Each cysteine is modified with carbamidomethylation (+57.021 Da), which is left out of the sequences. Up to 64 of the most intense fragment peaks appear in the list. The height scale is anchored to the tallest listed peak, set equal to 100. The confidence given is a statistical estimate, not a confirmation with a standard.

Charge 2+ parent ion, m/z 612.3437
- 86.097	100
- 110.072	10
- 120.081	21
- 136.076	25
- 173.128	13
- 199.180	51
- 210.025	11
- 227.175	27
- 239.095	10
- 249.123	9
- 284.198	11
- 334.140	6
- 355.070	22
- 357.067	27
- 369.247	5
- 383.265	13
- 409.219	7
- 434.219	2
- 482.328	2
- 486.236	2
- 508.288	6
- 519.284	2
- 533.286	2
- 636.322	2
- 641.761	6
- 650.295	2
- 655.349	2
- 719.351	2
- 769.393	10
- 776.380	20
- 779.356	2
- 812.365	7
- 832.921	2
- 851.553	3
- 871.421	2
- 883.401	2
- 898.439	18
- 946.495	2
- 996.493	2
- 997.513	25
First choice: LIVENFVSFR
Conf.: confident
Modifications: none; Monoisotopic mass: 1222.6710 Da; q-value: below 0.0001; From protein: Queuosine 5'-phosphate N-glycosylase/hydrolase (C11D2.4, O45069); Location: 184-193; Taxon: Caenorhabditis elegans; Measured neutral mass: 1222.673 Da
Ions assigned: {"y3 +SFR": 409.219, "y4 +V": 508.288, "y5 +F": 655.349, "y6 +N": 769.393, "y7 +E": 898.439, "y8 +V": 997.513, "b2 +LI": 227.175, "a2": 199.180, "immonium L/I": 86.097, "immonium F": 120.081}

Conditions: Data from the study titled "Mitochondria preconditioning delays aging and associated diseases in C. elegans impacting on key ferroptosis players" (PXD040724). Organism: Caenorhabditis elegans. The sample: material: whole worms; extract: tryptic digest of worm lysate. Digest: trypsin. What were the spectra measured on? Q Exactive.